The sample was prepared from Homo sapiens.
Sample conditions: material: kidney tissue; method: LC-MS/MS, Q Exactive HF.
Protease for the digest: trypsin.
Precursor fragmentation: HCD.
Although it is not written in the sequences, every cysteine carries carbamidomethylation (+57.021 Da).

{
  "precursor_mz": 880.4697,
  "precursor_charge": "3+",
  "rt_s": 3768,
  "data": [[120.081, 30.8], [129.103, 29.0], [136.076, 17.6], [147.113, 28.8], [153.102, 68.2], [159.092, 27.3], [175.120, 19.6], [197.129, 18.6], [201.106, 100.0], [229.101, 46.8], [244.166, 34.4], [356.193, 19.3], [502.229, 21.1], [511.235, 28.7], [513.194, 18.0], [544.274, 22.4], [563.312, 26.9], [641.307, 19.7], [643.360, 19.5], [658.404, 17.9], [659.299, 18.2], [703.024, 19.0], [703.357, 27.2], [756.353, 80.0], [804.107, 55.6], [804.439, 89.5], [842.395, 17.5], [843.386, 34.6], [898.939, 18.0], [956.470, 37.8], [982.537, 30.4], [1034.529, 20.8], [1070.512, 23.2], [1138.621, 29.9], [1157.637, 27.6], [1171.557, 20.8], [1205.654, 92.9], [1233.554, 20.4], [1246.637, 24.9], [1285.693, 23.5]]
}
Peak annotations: 147.113 (y1 +K), 982.537 (y8), 1138.621 (y10 +GV), 1285.693 (y11 +F), 1205.654 (y21 2+), 804.107 (y21 3+), 229.101 (b2 +PM), 1246.637 (b22 2+), 129.103 (y1-H2O), 201.106 (a2), 658.404 (internal-PPRPPL), 120.081 (imm(F)), 804.439 (y21 3+ isotope)
Putative peptide: PMPPRPPLPNQQFGVSLQHLQEK as its M+1 isotope (60%)